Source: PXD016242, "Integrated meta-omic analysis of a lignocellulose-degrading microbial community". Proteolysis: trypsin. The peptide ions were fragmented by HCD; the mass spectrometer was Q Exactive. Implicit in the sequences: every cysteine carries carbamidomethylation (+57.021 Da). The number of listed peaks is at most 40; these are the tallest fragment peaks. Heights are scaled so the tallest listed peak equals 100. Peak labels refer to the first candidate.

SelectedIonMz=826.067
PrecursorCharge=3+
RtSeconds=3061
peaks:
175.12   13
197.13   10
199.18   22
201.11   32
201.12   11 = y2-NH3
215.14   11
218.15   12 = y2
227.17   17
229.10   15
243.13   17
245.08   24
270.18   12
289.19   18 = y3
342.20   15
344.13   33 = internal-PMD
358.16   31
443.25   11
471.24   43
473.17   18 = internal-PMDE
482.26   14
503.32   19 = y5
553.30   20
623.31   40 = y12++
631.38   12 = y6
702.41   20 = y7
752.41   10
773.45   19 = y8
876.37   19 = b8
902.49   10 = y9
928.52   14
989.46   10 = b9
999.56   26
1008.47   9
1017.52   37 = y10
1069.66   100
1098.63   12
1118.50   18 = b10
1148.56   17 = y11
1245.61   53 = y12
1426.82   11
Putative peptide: LFGQEDDALEIPMDEAAQTLAAK (0.99)
Theoretical neutral mass: 2475.1839 Da
Intensity explained: 43%
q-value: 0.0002
Protein match: Ig domain protein (Cthe_2348, A3DHX1)
Position in protein: 72-94
Precursor neutral mass: 2475.179 Da
Stretches of unproven order: L1-A8, T19-L20, A22-K23